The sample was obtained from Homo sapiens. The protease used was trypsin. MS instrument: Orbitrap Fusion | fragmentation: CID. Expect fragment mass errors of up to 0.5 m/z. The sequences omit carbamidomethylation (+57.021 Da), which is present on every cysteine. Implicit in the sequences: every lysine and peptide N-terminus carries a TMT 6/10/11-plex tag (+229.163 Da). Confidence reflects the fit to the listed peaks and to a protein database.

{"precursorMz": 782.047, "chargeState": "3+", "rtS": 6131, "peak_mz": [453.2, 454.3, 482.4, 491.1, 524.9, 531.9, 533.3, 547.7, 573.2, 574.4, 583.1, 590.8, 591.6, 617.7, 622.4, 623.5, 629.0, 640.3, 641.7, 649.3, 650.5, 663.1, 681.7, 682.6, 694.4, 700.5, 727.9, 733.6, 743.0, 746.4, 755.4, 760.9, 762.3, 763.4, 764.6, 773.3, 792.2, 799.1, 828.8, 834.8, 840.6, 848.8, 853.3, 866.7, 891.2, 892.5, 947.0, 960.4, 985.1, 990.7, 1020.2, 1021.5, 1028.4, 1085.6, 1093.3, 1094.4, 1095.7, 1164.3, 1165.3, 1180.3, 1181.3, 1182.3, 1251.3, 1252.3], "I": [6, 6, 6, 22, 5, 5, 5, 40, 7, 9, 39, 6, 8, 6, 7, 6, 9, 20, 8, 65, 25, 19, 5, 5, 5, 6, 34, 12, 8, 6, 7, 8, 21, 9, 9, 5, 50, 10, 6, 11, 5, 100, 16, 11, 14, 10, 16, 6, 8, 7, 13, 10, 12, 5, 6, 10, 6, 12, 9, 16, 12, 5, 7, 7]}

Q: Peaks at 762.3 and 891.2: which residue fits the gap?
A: A difference of 128.9 is observed; it matches glutamate (E), residue mass 129.0.

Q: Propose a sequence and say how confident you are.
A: HSWPENLACEELPVYDR
ID confidence: confident
Alternative assignments: none in contention

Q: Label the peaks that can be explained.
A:
454.3  b2
491.1  b6++
547.7  b7++
583.1  b8++
590.8  y9++
640.3  b3
649.3  y5
650.5  y5 isotope
663.1  b9++
682.6  y11++
762.3  y6
763.4  y6 isotope
792.2  b11++
848.8  b12++
853.3  y14++
891.2  y7
1020.2  y8
1028.4  b15++
1085.6  b16++
1093.3  b7
1164.3  b8
1165.3  b8 isotope
1180.3  y9
1181.3  y9 isotope
1251.3  y10
1252.3  y10 isotope

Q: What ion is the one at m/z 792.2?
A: m/z 792.2: b11++, the first 11 residues (HSWPENLACEE), charge 2+.

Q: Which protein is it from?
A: Secreted frizzled-related protein 3 (FRZB, Q92765), residues 128 to 144.

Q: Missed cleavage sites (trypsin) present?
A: No missed cleavages.

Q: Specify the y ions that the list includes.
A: y5, y6, y7, y8, y9, y10, y11 and y14.